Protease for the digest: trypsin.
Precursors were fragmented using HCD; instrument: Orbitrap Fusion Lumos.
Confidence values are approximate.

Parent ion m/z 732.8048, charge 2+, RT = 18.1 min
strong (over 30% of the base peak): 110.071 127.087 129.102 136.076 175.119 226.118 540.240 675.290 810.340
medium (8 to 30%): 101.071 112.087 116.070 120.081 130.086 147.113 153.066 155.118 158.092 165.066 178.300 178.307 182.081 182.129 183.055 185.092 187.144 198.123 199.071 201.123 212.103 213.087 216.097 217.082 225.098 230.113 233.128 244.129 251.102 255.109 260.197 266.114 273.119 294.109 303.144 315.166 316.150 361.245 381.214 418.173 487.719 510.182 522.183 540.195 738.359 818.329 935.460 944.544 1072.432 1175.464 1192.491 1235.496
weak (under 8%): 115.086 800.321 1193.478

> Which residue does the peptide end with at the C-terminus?
The residue is arginine (R).

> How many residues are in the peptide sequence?
Peptide length = 11 residues.

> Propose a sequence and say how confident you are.
DPYDRYDSYDR [99%]

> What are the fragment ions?
112.09 is imm. R-NH3 | 136.08 is imm. Y | 158.09 is y1-NH3+ | 175.12 is y1+ | 185.09 is a2+ | 213.09 is b2+ | 273.12 is y2-NH3+ | 487.72 is y7++ | 540.24 is y4+ | 675.29 is y10++ | 800.32 is y6-H2O+ | 810.34 is b6+ | 818.33 is y6+ | 1072.43 is y8-NH3+ | 1175.46 is b9+ | 1235.50 is y9-NH3+

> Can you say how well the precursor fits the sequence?
With a calculated m/z of 732.8049, the error comes to -0.2 ppm.